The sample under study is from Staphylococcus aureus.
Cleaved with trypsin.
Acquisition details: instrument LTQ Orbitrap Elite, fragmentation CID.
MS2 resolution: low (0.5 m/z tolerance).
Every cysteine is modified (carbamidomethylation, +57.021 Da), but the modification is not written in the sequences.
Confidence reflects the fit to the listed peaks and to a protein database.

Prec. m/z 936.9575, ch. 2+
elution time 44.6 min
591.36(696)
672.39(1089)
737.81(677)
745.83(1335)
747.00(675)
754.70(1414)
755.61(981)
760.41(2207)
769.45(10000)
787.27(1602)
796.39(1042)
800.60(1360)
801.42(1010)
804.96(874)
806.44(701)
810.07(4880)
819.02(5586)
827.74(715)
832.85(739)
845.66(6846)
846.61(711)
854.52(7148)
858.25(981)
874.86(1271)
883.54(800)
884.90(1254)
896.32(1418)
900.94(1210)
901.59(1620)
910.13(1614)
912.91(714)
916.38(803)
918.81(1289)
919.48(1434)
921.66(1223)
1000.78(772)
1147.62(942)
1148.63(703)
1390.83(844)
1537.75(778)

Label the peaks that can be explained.
* 672.39 = b6
* 769.45 = b13++
* 800.60 = b7
* 810.07 = b14-H2O++
* 819.02 = b14++
* 845.66 = b15-H2O++
* 854.52 = b15++
* 883.54 = b8-H2O
* 901.59 = b8
* 1000.78 = b9
* 1147.62 = b10
* 1148.63 = b10 M+1
* 1390.83 = b12
* 1537.75 = b13

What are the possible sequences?
ATEEQLKTVM[Oxidation]ENFVAF
Est. probability: 99%

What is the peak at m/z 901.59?
The signal at m/z 901.59 corresponds to b8, namely the first 8 residues (ATEEQLKT), charge 1+.

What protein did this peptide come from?
Albumin (ALB, P02769, Bos taurus), residues 562 to 577.